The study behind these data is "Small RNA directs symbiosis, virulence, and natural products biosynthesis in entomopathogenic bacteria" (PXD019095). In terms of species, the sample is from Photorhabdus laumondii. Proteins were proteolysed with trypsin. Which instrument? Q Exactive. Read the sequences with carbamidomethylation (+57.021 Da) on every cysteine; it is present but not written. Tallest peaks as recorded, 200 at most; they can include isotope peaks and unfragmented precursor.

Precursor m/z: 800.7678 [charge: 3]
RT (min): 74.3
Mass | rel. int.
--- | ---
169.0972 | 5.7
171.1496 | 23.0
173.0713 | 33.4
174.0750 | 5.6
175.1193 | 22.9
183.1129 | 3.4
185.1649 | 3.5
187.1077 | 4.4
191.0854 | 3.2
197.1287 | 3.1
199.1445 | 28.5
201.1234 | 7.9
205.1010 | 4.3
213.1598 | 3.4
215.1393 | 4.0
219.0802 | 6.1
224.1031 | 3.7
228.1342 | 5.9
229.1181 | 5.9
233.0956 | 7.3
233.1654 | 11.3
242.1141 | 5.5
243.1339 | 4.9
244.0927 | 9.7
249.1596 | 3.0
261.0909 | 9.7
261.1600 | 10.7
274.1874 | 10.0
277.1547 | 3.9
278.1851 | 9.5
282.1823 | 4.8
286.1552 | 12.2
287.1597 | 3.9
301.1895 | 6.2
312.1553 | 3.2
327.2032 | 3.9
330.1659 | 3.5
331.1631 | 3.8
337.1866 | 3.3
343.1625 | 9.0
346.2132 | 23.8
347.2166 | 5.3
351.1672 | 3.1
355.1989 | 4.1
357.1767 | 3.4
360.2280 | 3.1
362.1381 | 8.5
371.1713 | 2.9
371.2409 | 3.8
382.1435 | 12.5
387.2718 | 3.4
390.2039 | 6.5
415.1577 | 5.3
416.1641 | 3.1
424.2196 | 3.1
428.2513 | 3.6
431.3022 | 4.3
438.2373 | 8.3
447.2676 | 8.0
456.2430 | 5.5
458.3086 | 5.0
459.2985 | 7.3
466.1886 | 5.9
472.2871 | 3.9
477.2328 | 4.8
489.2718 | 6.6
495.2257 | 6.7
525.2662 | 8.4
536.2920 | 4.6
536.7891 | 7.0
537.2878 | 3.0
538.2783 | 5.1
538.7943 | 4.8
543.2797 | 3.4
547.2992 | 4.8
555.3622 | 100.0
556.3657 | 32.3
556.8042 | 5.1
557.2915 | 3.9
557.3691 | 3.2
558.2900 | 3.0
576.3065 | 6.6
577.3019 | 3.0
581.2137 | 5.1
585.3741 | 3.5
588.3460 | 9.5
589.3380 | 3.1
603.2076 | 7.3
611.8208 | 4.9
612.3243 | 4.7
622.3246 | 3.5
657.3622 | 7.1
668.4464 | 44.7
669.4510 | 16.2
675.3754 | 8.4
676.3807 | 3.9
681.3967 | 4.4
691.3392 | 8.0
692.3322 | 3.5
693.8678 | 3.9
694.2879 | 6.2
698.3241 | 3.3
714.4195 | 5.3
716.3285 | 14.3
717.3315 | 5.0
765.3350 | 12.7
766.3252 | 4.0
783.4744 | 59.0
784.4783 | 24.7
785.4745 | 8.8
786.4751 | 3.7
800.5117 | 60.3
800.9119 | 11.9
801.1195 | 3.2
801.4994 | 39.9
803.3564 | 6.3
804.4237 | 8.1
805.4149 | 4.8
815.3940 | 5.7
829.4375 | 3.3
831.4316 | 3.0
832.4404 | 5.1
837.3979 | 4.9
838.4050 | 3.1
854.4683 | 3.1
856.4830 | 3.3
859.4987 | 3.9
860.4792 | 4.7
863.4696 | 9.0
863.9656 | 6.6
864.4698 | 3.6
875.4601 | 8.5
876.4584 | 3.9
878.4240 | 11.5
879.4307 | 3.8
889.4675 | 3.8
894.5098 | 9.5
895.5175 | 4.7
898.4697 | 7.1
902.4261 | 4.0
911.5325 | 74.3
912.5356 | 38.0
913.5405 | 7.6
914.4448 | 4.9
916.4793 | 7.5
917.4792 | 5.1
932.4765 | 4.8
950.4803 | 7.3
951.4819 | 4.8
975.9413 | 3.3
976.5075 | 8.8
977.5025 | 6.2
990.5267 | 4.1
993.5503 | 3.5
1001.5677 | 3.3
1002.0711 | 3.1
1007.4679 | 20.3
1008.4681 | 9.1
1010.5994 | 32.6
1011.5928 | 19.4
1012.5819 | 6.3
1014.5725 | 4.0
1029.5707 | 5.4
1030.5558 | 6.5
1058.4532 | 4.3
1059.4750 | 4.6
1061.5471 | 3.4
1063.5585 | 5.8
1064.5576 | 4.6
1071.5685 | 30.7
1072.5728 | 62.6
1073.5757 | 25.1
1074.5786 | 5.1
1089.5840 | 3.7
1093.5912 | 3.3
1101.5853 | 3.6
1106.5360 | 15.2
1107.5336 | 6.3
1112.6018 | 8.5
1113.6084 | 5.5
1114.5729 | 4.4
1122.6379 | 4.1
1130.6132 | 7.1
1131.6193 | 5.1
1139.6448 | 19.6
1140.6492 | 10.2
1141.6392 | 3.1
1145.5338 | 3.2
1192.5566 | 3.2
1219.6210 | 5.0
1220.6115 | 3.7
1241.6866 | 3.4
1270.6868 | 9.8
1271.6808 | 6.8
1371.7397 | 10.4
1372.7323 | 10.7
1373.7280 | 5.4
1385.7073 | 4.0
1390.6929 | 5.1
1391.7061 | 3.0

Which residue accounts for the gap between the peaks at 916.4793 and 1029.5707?
That is a gap of 113.0914, so it matches leucine or isoleucine (L/I) (residue mass 113.0841).

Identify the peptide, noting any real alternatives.
VVFLESPGSITMEVQDIPAIVR
Estimated confidence: 99%

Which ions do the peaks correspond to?
- PA internal, 169.0972
- a2+, 171.1496
- y1+, 175.1193
- SI-H2O internal, 183.1129
- IV-CO internal, 185.1649
- IT-H2O internal, 197.1287
- b2+, 199.1445
- SI internal, 201.1234
- TM-CO internal, 205.1010
- IV internal, 213.1598
- IT internal, 215.1393
- SPG-H2O internal, 224.1031
- VQ internal, 228.1342
- EV internal, 229.1181
- TM internal, 233.0956
- FL-CO internal, 233.1654
- SPG internal, 242.1141
- LE internal, 243.1339
- QD internal, 244.0927
- ME internal, 261.0909
- FL internal, 261.1600
- y2+, 274.1874
- y5++, 278.1851
- IPA internal, 282.1823
- LES-H2O internal, 312.1553
- LES internal, 330.1659
- VQD internal, 343.1625
- b3+, 346.2132
- b3+ 13C, 347.2166
- PGSI internal, 355.1989
- EVQ internal, 357.1767
- VFL internal, 360.2280
- TME internal, 362.1381
- y3+, 387.2718
- FLE internal, 390.2039
- a4+, 431.3022
- y8-H2O++, 447.2676
- VQDI internal, 456.2430
- y4+, 458.3086
- b4+, 459.2985
- FLES internal, 477.2328
- VFLE internal, 489.2718
- y5+, 555.3622
- y5+ 13C, 556.3657
- y5+ 13C2, 557.3691
- b5+, 588.3460
- b6-H2O+, 657.3622
- y6+, 668.4464
- y6+ 13C, 669.4510
- b6+, 675.3754
- b6+ 13C, 676.3807
- y7+, 783.4744
- y7+ 13C, 784.4783
- y7+ 13C2, 785.4745
- y7+ 13C3, 786.4751
- y16-H2O++, 854.4683
- y16++, 863.4696
- y16++ 13C, 863.9656
- y16++ 13C2, 864.4698
- y8-NH3+, 894.5098
- y8-NH3+ 13C, 895.5175
- b9-H2O+, 898.4697
- y8+, 911.5325
- y8+ 13C, 912.5356
- y8+ 13C2, 913.5405
- b9+, 916.4793
- b9+ 13C, 917.4792
- a10+, 1001.5677
- y9+, 1010.5994
- y9+ 13C, 1011.5928
- y9+ 13C2, 1012.5819
- b10+, 1029.5707
- y20++, 1101.5853
- b11-H2O+, 1112.6018
- b11-H2O+ 13C, 1113.6084
- b11+, 1130.6132
- b11+ 13C, 1131.6193
- y10+, 1139.6448
- y10+ 13C, 1140.6492
- y10+ 13C2, 1141.6392
- y11+, 1270.6868
- y11+ 13C, 1271.6808
- y12+, 1371.7397
- y12+ 13C, 1372.7323
- y12+ 13C2, 1373.7280
- b13+, 1390.6929
- b13+ 13C, 1391.7061

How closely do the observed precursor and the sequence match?
With a calculated m/z of 800.7663, the error comes to +1.9 ppm.

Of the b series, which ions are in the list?
b2, b3, b4, b5, b6, b9, b10, b11 and b13.

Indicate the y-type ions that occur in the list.
y1, y2, y3, y4, y5, y6, y7, y8, y9, y10, y11, y12, y16 and y20.

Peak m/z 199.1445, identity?
m/z 199.1445, ion b2+, the first 2 residues (VV), charge 1+.